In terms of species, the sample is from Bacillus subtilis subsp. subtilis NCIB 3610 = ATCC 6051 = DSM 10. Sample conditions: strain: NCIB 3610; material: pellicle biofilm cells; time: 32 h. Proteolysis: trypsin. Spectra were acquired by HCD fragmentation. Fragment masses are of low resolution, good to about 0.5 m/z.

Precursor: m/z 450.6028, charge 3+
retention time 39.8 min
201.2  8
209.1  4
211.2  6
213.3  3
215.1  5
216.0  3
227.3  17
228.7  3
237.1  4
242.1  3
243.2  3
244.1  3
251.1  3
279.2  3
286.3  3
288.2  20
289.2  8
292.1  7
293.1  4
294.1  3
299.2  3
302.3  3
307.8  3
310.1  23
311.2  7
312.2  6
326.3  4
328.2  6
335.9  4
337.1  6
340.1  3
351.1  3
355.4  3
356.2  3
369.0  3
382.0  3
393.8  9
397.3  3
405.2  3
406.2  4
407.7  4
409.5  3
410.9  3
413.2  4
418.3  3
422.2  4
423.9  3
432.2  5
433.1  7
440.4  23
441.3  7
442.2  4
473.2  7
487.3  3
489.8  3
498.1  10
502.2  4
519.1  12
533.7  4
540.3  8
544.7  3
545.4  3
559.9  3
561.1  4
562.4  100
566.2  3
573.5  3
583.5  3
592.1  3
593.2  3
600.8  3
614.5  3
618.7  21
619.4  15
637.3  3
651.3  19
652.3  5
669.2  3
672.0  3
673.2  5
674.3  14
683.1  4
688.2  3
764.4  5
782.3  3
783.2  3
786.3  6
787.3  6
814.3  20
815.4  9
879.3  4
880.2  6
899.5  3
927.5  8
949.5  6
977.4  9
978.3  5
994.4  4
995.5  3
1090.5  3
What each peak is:
y2 +YK: 310.1
y3 +Y: 473.2
y10^2: 562.4
y11^2 +L: 618.7
b2 +LL: 227.3
b8: 764.4
ID: LLGGGRIPLYYK (prob. 0.99)
Mods: none
Molecular formula: C65H104N16O15
Monoisotopic mass: 1348.7867 Da
Error: -0.1 ppm
Matched intensity: 26%
Bonds covered: 5 of 11
Measured neutral mass: 1348.787 Da